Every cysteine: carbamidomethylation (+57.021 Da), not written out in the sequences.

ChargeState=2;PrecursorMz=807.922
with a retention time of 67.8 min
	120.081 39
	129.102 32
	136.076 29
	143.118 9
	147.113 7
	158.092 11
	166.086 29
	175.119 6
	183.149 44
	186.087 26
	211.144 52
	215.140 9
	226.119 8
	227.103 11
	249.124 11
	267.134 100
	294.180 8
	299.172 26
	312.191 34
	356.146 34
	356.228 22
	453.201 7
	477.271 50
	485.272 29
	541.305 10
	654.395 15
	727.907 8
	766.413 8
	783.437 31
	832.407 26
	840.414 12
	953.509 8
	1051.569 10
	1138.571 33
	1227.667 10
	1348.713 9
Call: NALK[GG]IEPEEPITF (secure)
Share of listed intensity explained: 83%
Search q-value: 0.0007
Observed mass: 1613.829 Da
Termini: one end was not made by the enzyme
Order taken from the database: N1-A2, P7-E9, P10-I11
Ion assignments: F immonium at 120.08 | a2 at 158.09 | y1 at 166.09 | int PI-CO at 183.15 | b2 at 186.09 | int PI at 211.14 | int IT at 215.14 | int EP at 227.10 | y2-H2O at 249.12 | y2 at 267.13 | int PIT-H2O at 294.18 | b3 at 299.17 | int PIT at 312.19 | int EPE at 356.15 | int LK[GG] at 356.23 | int PEEP at 453.20 | y4 at 477.27 | int K[GG]IE at 485.27 | b4 at 541.31 | b5 at 654.40 | b6-NH3 at 766.41 | b6 at 783.44 | y7 at 832.41 | b9 at 1138.57 | b11 at 1348.71

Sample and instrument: The material is from Mus musculus. Recorded for this sample: material: macrophages; treatment: vehicle (PBS); extract: K-ε-GG ubiquitin remnant peptide enrichment. The proteins underwent trypsin digestion. Precursors were fragmented using HCD; instrument: Q Exactive.